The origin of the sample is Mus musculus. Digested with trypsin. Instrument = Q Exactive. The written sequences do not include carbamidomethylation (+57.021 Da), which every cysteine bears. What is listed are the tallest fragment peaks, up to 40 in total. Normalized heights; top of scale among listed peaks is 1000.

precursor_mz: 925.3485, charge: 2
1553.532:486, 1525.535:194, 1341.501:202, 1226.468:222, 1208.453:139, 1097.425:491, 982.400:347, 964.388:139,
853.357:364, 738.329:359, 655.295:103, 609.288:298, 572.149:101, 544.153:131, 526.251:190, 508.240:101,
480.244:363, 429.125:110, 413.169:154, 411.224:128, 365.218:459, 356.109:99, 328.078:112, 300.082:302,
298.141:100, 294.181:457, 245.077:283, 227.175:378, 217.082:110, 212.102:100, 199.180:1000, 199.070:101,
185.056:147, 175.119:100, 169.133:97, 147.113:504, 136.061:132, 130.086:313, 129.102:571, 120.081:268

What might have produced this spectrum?
ILS(ph)DDEDEDEEDAFK [confident, 99%]

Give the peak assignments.
| m/z | ion |
|---|---|
| 199.180 | a2 |
| 129.102 | y1-18 |
| 147.113 | y1 |
| 1097.425 | y9 |
| 365.218 | y3 |
| 294.181 | y2 |
| 227.175 | b2 |
| 853.357 | y7 |
| 480.244 | y4 |
| 738.329 | y6 |
| 982.400 | y8 |
| 130.086 | y1-17 |
| 609.288 | y5 |
| 245.077 | internal DE |
| 120.081 | imm(F) |
| 1226.468 | y10 |
| 1341.501 | y11 |
| 1525.535 | y13-98 |
| 526.251 | b5-98 |
| 964.388 | y8-18 |
| 1208.453 | y10-18 |
| 411.224 | b4-98 |
| 217.082 | internal DE-28 |
| 655.295 | b6-98 |

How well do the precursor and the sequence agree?
Theoretical m/z 925.3486; mass error -0.1 ppm.

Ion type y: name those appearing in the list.
y1, y2, y3, y4, y5, y6, y7, y8, y9, y10 and y11.

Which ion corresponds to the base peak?
At m/z 199.180: a2, corresponding to the first 2 residues (IL), charge 1+, minus CO.

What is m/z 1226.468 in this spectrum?
The ion at m/z 1226.468 is y10, corresponding to the last 10 residues (EDEDEEDAFK), charge 1+.